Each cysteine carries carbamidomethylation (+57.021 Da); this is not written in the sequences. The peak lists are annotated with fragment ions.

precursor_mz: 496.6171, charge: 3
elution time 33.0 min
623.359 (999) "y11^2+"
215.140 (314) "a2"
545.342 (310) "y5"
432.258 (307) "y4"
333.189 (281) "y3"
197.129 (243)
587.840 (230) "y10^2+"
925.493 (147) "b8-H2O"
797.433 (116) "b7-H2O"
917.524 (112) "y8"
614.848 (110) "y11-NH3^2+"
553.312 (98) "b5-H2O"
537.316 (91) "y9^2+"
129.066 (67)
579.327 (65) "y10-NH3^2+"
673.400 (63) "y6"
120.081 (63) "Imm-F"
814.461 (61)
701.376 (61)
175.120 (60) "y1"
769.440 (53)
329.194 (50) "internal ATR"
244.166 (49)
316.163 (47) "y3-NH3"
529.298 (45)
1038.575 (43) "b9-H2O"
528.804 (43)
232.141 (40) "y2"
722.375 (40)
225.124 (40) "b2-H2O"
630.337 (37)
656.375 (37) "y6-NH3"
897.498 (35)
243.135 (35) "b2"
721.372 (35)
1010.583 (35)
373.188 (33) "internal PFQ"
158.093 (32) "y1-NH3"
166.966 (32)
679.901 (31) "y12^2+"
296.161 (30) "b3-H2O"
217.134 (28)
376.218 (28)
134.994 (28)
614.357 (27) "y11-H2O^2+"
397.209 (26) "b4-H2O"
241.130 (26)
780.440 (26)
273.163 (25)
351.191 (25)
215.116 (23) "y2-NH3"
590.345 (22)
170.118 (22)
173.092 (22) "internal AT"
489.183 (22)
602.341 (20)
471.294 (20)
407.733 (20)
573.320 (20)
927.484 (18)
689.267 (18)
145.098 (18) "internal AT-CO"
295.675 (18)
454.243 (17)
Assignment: EIATRPFQLVTGR (confidence 99%)
Mods: none | Calculated monoisotopic mass: 1486.8256 Da | Share of listed intensity explained: 76% | Precursor neutral mass: 1486.829 Da | Order not shown by the fragments: P6-F7

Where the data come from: Species: Homo sapiens. Fragmented by HCD.